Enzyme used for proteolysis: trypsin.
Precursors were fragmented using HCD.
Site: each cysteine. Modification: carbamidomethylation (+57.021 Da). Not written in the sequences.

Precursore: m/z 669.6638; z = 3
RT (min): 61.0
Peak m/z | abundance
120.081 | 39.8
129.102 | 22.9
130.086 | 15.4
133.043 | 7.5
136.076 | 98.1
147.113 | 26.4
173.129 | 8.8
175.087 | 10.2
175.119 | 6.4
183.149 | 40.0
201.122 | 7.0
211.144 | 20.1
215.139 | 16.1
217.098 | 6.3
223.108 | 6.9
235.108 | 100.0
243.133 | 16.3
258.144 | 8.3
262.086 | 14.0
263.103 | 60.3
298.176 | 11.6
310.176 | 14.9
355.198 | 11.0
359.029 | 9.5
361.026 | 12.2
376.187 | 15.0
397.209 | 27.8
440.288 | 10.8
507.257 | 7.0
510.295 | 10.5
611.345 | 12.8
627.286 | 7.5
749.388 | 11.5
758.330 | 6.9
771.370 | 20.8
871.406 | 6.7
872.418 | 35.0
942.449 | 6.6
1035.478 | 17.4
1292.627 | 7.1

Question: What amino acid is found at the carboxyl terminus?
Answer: Lysine, symbol K.

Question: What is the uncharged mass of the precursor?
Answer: First m/z − 1.00728, then × 3: 2005.970 Da.

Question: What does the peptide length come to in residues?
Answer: A total of 17 residues.

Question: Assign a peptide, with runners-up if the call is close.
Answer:
1. DFLEPLSGLYTCTLSYK, 0.99

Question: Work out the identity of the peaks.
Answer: [(120.081, "immonium F"), (129.102, "y1-H2O"), (130.086, "y1-NH3"), (133.043, "immonium C(cam)"), (136.076, "immonium Y"), (147.113, "y1"), (173.129, "int. LS-CO"), (183.149, "int. PL-CO"), (201.122, "int. LS"), (211.144, "int. PL"), (215.139, "int. TL"), (235.108, "a2"), (243.133, "int. LE"), (258.144, "int. LSG"), (262.086, "int. TC"), (263.103, "b2"), (298.176, "int. PLS"), (310.176, "y2"), (355.198, "int. PLSG"), (376.187, "b3"), (397.209, "y3"), (510.295, "y4"), (611.345, "y5"), (771.370, "y6"), (872.418, "y7"), (1035.478, "y8"), (1292.627, "y11")]

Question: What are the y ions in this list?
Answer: y1, y2, y3, y4, y5, y6, y7, y8 and y11.